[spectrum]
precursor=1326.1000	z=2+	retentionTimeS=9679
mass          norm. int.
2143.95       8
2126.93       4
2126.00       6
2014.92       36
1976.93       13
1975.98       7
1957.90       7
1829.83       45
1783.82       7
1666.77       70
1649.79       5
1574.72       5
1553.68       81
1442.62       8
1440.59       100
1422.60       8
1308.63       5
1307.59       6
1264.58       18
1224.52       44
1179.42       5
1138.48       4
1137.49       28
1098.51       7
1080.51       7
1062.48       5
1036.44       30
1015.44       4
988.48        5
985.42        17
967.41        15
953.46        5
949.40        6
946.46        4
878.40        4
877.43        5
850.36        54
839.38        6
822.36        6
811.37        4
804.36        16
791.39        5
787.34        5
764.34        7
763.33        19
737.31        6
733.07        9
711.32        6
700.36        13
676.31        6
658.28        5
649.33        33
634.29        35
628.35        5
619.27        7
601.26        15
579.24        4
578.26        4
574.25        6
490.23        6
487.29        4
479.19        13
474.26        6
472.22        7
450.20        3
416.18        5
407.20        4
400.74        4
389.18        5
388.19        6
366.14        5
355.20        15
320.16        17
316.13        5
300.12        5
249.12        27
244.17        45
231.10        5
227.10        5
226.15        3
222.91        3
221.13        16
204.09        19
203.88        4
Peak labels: 244.17 is y2; 474.26 is y4; 634.29 is y5; 763.33 is y6; 850.36 is y7; 1036.44 is y8; 1137.49 is y9; 1224.52 is y10; 1440.59 is y12; 1553.68 is y13; 1666.77 is y14; 1829.83 is y15; 1957.90 is y16; 2014.92 is y17; 2143.95 is y18; 249.12 is b2; 320.16 is b3; 407.20 is b4; 822.36 is b8; 985.42 is b9; 1098.51 is b10; 226.15 is y2-18; 355.20 is y3-18; 1422.60 is y12-18; 2126.93 is y18-17; 389.18 is b4-18; 490.23 is b5-18; 619.27 is b6-18; 804.36 is b8-18; 967.41 is b9-18; 1080.51 is b10-18; 1783.82 is b16-18; 221.13 is a2; 227.10 is int EP; 231.10 is int TE; 416.18 is int TEGQ
Ranked matches:
1) TFASTEGQYLLDTSTWSEC[Carbamidomethyl]TEPK - 99%
Mods: carbamidomethylation on C19; Theoretical neutral mass: 2650.1745 Da; Share of listed intensity explained: 71%; Organism: Homo sapiens; Neutral mass: 2650.185 Da

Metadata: The material is from Homo sapiens. Recorded for this sample: strain: OVISE; material: cultured cells; genotype: ARID1A mutant with tet-inducible wild-type ARID1A; treatment: vehicle (DMSO); time: 96 h; medium: RPMI 1640 with 10% fetal calf serum. Fragmentation: HCD.